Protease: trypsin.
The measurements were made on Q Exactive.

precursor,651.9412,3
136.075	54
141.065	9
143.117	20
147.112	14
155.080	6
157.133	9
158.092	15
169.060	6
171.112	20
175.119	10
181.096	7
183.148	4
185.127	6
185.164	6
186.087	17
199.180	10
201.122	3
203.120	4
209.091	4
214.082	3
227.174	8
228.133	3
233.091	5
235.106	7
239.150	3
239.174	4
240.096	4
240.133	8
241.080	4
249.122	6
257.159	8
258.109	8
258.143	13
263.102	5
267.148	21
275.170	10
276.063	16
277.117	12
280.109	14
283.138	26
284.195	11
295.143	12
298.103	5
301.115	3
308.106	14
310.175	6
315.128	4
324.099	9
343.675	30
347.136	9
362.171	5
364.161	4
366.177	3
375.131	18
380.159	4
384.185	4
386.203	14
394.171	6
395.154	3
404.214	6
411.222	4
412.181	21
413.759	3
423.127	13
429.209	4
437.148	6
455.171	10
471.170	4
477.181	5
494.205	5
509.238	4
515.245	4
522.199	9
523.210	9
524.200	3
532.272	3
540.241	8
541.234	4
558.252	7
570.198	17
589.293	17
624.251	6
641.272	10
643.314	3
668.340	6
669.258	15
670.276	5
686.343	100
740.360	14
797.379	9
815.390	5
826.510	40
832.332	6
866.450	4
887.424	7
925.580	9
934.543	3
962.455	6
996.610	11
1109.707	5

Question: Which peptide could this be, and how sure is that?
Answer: FFC(+57.02)DVYC(+57.02)FEPGQEQK [0.99]

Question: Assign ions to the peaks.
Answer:
136.08 immonium Y
147.11 y1
257.16 y2-H2O
258.14 y2-NH3
267.15 a2
275.17 y2
283.14 internal PGQ
295.14 b2
315.13 internal GQE
343.68 y6++
375.13 internal C(+57.02)DV
386.20 y3-H2O
404.21 y3
412.18 internal EPGQ
437.15 internal C(+57.02)FE
455.17 b3
471.17 internal YC(+57.02)F
515.25 y4-NH3
522.20 internal FC(+57.02)DV
532.27 y4
540.24 internal PGQEQ
570.20 b4
589.29 y5
641.27 a5
668.34 y6-H2O
669.26 b5
686.34 y6
797.38 y7-H2O
815.39 y7
832.33 b6
962.46 y8
Further peaks fit a co-eluting peptide: NADFFDTEKFPTMTYK [z=3] - b2 186.09, b3 301.12, y2 310.18, y3 411.22, y5 643.31, y6 740.36, y7 887.42